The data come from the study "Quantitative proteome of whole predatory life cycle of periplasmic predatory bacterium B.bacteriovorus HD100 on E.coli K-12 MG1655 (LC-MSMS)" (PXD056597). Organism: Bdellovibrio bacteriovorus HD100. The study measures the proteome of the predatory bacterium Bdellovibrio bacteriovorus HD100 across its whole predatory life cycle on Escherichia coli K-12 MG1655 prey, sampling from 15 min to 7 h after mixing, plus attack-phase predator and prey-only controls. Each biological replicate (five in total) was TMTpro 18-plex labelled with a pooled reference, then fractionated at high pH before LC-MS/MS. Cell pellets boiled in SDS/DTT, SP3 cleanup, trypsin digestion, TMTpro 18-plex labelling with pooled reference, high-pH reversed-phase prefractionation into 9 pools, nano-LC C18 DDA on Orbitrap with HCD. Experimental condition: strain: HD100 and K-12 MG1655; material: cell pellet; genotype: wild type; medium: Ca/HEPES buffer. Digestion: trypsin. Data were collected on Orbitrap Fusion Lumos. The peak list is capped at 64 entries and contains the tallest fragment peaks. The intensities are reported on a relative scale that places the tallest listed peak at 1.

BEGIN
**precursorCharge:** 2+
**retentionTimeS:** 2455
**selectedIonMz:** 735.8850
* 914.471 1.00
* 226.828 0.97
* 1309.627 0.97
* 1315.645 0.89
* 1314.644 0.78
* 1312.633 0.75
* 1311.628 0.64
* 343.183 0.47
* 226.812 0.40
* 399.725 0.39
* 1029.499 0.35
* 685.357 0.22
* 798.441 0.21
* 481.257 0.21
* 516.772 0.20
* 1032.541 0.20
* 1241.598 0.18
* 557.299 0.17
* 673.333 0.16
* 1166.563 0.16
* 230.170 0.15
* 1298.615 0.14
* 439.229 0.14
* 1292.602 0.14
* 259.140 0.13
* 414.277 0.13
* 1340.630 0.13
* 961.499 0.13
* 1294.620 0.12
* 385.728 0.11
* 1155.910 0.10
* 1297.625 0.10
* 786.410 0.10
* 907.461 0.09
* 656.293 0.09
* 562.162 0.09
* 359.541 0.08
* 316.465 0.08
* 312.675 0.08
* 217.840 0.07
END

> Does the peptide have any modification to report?
Yes, the peptide is modified: a TMTpro tag on the N-terminus.

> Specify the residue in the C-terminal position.
Arginine (R)

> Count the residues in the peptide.
Residues: 9.

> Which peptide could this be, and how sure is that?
{"[+304.2071]-HDQIYAYTR": "confident"}

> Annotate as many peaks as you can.
914.471	y7
399.725	b4^2
1029.499	y8
685.357	b3
798.441	b4
481.257	b5^2
516.772	b6^2
1032.541	b6
557.299	b2
673.333	y5
439.229	y3
259.140	y2-17
414.277	a1
961.499	b5
786.410	y6

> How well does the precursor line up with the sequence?
Theory gives m/z 735.8867; the error is then -2.3 ppm.

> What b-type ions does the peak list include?
b2, b3, b4, b5 and b6.

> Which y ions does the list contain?
y3, y5, y6, y7 and y8.

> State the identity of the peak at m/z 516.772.
m/z: 516.772 | Ion: b6^2 | Description: the first 6 residues (HDQIYA), charge 2+